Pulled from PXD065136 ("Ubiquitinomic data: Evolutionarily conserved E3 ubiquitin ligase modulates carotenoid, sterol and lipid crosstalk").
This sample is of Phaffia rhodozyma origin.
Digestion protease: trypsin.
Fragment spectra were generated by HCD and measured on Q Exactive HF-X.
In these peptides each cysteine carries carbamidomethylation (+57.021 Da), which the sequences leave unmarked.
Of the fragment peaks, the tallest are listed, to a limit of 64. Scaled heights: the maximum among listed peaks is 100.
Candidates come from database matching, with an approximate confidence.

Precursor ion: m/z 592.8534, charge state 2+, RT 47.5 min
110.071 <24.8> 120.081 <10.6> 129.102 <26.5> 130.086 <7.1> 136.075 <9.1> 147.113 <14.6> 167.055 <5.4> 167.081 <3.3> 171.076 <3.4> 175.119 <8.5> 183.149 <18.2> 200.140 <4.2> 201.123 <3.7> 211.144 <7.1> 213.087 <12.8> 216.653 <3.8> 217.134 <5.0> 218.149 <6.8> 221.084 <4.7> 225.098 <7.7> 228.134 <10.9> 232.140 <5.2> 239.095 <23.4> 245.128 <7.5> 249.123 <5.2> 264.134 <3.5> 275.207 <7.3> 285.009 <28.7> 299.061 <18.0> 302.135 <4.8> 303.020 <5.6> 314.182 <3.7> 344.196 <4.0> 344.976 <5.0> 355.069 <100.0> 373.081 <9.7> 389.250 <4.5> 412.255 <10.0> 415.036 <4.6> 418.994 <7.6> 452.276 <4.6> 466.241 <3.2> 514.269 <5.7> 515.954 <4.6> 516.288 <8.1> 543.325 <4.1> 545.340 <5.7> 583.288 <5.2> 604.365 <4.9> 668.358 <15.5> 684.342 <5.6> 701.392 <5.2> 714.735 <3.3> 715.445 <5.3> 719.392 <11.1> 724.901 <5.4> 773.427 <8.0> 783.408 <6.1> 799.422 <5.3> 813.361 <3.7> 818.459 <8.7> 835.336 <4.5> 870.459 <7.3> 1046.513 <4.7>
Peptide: LNLEAVGVK[+114.0429]K [0.90]
Modifications: a diglycine remnant of ubiquitin on K9 | Mass error: -0.2 ppm | Bonds covered: 5 of 9 | Protein: Glutathione reductase (A0A0F7SQZ4) | Residues: 773-782 | Taxon: Phaffia rhodozyma | Residues the ladder does not order: L1-N2, L3-E4, A5-V6, G7-V8
Fragment assignments: y1 = 147.11, y2 = 389.25, y4 = 545.34, y6 = 715.45, b2 = 228.13, y1-18 = 129.10, y1-17 = 130.09, a2 = 200.14